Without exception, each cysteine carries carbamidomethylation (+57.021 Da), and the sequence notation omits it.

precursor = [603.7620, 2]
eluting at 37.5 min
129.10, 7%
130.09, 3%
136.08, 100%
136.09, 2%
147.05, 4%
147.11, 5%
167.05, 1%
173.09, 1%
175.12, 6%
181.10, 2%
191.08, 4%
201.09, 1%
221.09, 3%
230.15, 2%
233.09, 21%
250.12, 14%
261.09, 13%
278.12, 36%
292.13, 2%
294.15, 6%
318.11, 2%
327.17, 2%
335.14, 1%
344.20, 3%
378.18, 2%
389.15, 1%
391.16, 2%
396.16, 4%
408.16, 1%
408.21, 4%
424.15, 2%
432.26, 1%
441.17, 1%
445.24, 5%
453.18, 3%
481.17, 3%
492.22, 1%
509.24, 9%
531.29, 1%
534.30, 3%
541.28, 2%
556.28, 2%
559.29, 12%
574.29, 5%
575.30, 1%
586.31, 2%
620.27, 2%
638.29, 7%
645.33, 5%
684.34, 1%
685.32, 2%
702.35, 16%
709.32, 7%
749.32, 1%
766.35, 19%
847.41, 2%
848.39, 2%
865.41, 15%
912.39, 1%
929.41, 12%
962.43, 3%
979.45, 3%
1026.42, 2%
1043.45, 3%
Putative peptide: YNYGAETNM[Oxidation]K
Confidence: high, 99%
Elemental formula: C51H75N13O19S
Error: +5.9 ppm
Matched intensity: 77%
Species: Bombyx mori
Stretches of unproven order: T7-N8
Annotated peaks: imm Y (136.08) | b2 (278.12) | y7 (766.35) | y7-CH4SO (702.35) | y8-CH4SO (865.41) | a2 (250.12) | b2-NH3 (261.09) | y8 (929.41) | y4 (509.24) | y1-H2O (129.10) | y6 (709.32) | y5 (638.29) | y2 (294.15) | y6-CH4SO (645.33) | y4-CH4SO (445.24) | y1 (147.11) | y5-CH4SO (574.29) | y3-CH4SO (344.20) | y1-NH3 (130.09) | internal YG (221.09) | y9-CH4SO (979.45) | y9 (1043.45) | b4-NH3 (481.17) | y9-NH3 (1026.42) | y5-H2O (620.27) | b3-NH3 (424.15) | y2-CH4SO (230.15) | internal YGA (292.13) | y3-NH3 (391.16) | y7-NH3 (749.32) | y4-NH3 (492.22) | internal AE (201.09) | internal NYG (335.14) | b3 (441.17) | internal AE-CO (173.09)

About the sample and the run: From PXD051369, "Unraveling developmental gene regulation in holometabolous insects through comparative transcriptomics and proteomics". Sample source (organism): Bombyx mori. Experimental condition: material: whole animal; time: egg, freshly laid (white); stage: egg. Protease used: trypsin. Measured on Orbitrap Exploris 480 (HCD).